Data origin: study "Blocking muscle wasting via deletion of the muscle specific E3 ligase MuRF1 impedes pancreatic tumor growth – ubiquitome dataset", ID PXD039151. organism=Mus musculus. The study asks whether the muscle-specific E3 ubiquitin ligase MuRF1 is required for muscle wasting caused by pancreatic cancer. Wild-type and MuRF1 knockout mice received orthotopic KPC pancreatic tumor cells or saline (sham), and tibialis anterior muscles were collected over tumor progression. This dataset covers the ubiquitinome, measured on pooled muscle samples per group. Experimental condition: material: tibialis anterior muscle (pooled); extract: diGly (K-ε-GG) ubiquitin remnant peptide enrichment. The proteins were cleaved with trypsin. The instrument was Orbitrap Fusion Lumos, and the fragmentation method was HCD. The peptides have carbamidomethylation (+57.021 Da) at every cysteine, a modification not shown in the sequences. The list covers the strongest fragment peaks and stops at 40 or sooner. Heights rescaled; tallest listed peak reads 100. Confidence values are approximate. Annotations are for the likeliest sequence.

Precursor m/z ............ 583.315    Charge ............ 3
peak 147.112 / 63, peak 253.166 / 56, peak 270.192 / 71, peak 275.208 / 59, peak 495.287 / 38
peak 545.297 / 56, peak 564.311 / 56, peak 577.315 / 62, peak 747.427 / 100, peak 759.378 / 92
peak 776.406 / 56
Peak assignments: 147.112 is y1, 275.208 is y2, 747.427 is y6, 495.287 is y7++, 270.192 is b2, 759.378 is b6, 253.166 is b2-NH3, 577.315 is precursor-H2O+++
Candidate peptides:
1. LRPNYDK[GG]TEIEKK (prob. 90%)
Elemental formula: C76H126N22O25 | Theoretical neutral mass: 1746.9264 Da | Share of listed intensity explained: 76% | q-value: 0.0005 | Taxon: Mus musculus | Measured neutral mass: 1746.923 Da | Order not fixed by the main ion series: L1-R2, P3-D6, T8-E11